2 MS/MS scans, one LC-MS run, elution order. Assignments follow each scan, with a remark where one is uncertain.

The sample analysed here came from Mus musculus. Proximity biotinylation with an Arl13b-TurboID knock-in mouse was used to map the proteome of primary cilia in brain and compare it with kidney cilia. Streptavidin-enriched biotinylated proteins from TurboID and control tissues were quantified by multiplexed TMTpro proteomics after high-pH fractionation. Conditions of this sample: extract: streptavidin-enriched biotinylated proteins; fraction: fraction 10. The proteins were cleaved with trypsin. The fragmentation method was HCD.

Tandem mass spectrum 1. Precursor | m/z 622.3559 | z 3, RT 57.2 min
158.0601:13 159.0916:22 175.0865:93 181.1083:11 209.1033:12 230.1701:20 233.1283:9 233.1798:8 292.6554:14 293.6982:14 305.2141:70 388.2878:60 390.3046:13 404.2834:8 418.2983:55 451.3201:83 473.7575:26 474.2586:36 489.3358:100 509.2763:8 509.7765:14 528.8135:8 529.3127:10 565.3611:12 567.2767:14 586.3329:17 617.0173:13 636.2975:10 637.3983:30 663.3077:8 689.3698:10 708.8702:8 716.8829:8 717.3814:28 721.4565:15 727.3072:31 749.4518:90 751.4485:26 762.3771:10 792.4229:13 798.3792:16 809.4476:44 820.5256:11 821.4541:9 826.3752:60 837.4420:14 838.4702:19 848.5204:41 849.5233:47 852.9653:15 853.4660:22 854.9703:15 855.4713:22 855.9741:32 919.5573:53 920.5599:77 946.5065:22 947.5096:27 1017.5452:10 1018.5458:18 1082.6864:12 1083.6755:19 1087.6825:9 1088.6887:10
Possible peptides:
- (tmtpro)-IAPYVAHN(-nh3)FNK(tmtpro) (0.70)
- other (0.30)
Peaks accounted for: 305.2141: cleaved tag, 390.3046: a(1), 418.2983: b(1), 451.3201: y(1), 473.7575: y(5) 2+, 489.3358: b(2), 509.2763: y(6) 2+, 528.8135: b(7) 2+, 529.3127: b(7) 2+ isotope, 565.3611: y(2), 721.4565: a(4), 749.4518: b(4), 792.4229: y(4)-NH3, 809.4476: y(4), 820.5256: a(5), 848.5204: b(5), 919.5573: b(6), 946.5065: y(5), 1017.5452: y(6)

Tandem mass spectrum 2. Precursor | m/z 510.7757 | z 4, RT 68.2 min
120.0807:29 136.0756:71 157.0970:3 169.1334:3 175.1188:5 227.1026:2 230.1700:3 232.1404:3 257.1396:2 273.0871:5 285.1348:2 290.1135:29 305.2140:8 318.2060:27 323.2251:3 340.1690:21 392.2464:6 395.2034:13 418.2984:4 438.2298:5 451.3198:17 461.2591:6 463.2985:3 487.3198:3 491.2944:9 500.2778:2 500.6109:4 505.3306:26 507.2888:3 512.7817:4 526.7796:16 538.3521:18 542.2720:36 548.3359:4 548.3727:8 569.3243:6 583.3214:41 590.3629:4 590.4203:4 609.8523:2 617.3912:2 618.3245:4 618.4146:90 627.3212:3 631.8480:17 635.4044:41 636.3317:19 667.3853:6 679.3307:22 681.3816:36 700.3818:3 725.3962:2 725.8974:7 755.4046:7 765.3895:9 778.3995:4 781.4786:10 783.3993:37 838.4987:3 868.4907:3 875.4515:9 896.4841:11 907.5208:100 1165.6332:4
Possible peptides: unidentified